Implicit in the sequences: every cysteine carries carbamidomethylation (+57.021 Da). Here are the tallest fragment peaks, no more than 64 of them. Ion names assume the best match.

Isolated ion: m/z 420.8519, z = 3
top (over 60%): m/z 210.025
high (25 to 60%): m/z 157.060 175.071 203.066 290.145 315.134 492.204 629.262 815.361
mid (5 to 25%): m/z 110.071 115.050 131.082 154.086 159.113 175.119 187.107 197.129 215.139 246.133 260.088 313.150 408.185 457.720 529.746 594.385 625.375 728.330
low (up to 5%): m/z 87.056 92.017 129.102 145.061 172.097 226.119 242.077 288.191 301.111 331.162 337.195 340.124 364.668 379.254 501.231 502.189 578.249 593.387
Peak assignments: 629.262 is y5, 815.361 is y7, 290.145 is y2, 175.071 is a2, 203.066 is b2, 492.204 is y4, 315.134 is y5(2+), 175.119 is y1, 408.185 is y7(2+), 728.330 is y6, 110.071 is Imm-H, 457.720 is y8(2+), 529.746 is y10(2+), 159.113 is int(SV-CO), 187.107 is int(SV), 260.088 is b3, 364.668 is y6(2+), 331.162 is int(GSVS), 242.077 is b3-H2O, 578.249 is y11-H2O(2+), 340.124 is int(HSD), 501.231 is y9(2+), 145.061 is int(GS)
Best match: SDGSVSVHSDDR
Chance of being right: 0.99
Chemical formula: C48H77N17O23 | Calculated mass: 1259.5378 Da | Bonds covered: 9 of 11

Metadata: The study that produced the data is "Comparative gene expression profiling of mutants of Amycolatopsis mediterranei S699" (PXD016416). Source species: Amycolatopsis mediterranei S699. Sample details: material: cells. Digestion was done with trypsin. Instrument: Q Exactive.